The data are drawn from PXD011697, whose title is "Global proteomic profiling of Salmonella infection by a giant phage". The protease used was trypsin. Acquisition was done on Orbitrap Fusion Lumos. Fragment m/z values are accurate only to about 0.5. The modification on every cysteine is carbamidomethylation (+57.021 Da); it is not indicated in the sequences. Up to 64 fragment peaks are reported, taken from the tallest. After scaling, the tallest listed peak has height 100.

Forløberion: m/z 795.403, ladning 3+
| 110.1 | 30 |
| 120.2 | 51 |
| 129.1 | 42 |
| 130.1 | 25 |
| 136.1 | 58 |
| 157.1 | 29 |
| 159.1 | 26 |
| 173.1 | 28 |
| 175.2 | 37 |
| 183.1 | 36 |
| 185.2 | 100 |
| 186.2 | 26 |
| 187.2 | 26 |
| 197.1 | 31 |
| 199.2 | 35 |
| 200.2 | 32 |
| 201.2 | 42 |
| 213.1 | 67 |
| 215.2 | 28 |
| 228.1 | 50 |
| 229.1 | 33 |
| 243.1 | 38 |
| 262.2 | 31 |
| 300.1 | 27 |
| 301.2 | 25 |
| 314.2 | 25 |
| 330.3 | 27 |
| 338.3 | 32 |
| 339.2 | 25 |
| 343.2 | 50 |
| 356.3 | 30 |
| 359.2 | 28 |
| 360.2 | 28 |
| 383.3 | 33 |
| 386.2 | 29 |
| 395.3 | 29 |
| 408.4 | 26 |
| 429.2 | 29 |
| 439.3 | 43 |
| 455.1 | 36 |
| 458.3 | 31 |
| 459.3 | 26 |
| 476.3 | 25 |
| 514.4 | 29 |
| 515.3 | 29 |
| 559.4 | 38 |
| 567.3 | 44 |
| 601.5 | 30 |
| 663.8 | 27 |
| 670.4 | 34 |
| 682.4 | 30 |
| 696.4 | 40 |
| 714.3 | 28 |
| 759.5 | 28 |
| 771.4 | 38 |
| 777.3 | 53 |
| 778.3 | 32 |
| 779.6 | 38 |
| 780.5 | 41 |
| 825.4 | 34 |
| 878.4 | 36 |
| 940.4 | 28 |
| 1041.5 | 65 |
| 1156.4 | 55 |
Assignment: VIFGATVTVLNLDTDEEQTYR (very strong)
Modified residues: none
Calculated monoisotopic mass: 2383.1907 Da
Bond coverage: 12 of 20
Residues the ladder does not order: V1-I2, G4-T8, V9-L12
Annotation:
| 110.1 | 30 | <?>
| 120.2 | 51 | <imm F>
| 129.1 | 42 | <?>
| 130.1 | 25 | <?>
| 136.1 | 58 | <imm Y>
| 157.1 | 29 | <y1-H2O>
| 159.1 | 26 | <?>
| 173.1 | 28 | <?>
| 175.2 | 37 | <y1>
| 183.1 | 36 | <?>
| 185.2 | 100 | <a2>
| 186.2 | 26 | <?>
| 187.2 | 26 | <?>
| 197.1 | 31 | <?>
| 199.2 | 35 | <?>
| 200.2 | 32 | <?>
| 201.2 | 42 | <?>
| 213.1 | 67 | <b2>
| 215.2 | 28 | <?>
| 228.1 | 50 | <?>
| 229.1 | 33 | <?>
| 243.1 | 38 | <?>
| 262.2 | 31 | <?>
| 300.1 | 27 | <?>
| 301.2 | 25 | <?>
| 314.2 | 25 | <?>
| 330.3 | 27 | <?>
| 338.3 | 32 | <y2>
| 339.2 | 25 | <?>
| 343.2 | 50 | <?>
| 356.3 | 30 | <?>
| 359.2 | 28 | <?>
| 360.2 | 28 | <b3>
| 383.3 | 33 | <?>
| 386.2 | 29 | <?>
| 395.3 | 29 | <b8 2+>
| 408.4 | 26 | <?>
| 429.2 | 29 | <?>
| 439.3 | 43 | <y3>
| 455.1 | 36 | <?>
| 458.3 | 31 | <?>
| 459.3 | 26 | <?>
| 476.3 | 25 | <?>
| 514.4 | 29 | <?>
| 515.3 | 29 | <?>
| 559.4 | 38 | <?>
| 567.3 | 44 | <y4>
| 601.5 | 30 | <?>
| 663.8 | 27 | <?>
| 670.4 | 34 | <?>
| 682.4 | 30 | <?>
| 696.4 | 40 | <y5>
| 714.3 | 28 | <?>
| 759.5 | 28 | <?>
| 771.4 | 38 | <?>
| 777.3 | 53 | <?>
| 778.3 | 32 | <?>
| 779.6 | 38 | <?>
| 780.5 | 41 | <b15 2+>
| 825.4 | 34 | <y6>
| 878.4 | 36 | <?>
| 940.4 | 28 | <y7>
| 1041.5 | 65 | <y8>
| 1156.4 | 55 | <y9>